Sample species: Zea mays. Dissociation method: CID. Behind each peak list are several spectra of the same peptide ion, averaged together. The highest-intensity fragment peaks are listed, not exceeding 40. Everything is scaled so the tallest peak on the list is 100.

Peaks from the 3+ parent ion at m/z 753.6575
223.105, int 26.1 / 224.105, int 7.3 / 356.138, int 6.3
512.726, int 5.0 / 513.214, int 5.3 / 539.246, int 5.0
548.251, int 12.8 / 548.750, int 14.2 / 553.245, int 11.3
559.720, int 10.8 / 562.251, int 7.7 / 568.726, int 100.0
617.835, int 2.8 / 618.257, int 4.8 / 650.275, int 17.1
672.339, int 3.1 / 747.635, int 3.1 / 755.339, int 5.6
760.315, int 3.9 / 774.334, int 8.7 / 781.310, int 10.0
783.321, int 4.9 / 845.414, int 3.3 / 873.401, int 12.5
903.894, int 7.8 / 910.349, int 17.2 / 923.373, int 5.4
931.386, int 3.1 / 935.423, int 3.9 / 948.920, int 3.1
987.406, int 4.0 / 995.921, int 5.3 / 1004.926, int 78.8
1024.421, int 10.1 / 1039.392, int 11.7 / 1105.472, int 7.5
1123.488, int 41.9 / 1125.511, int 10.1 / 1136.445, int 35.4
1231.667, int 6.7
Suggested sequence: SYN[Deamidated]SLGHYTVPEEMDEVC[Carbamidomethyl]K, probability 99%
Chemical formula: C96H143N23O36S2
Intensity explained: 79%
Bonds covered: 10 of 18
Stretches of unproven order: S1-Y2, N3-S4, L5-H7, D15-K19
Fragment annotation: y9++ 568.726; y17++ 1004.926; b10 1123.488; y9 1136.445; a2 223.105; y7 910.349; y5 650.275; y8 1039.392; b10-H2O++ 553.245; y9-H2O++ 559.720; b9 1024.421; y6 781.310; y15++ 903.894; b10++ 562.251; b10-H2O 1105.472; a2 13C 224.105; internal-PEE 356.138; b8 923.373; y17-H2O++ 995.921; y10++ 618.257; b7 760.315; p-H2O+++ 747.635